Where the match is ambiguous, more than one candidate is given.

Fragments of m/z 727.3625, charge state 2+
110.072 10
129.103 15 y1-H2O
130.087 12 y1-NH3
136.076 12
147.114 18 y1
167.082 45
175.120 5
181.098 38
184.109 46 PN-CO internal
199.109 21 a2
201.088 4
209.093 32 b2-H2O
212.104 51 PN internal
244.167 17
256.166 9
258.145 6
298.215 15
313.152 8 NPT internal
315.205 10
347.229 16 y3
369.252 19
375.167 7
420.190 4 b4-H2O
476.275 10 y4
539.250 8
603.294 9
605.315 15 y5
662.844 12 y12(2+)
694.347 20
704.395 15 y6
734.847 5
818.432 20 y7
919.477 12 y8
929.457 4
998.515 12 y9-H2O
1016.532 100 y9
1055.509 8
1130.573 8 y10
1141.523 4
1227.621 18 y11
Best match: EPPNPTNVEESLK
Certainty: 99%
Mods: none; Calculated mass: 1452.7096 Da; Precursor error: +0.6 ppm; Protein: Tropomodulin-3 (TMOD3, Q9NYL9); Protein's organism: Homo sapiens; Neutral mass: 1452.710 Da; Residues the ladder does not order: S11-L12

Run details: Sampled organism(s): Homo sapiens. Peptide fragmentation: HCD.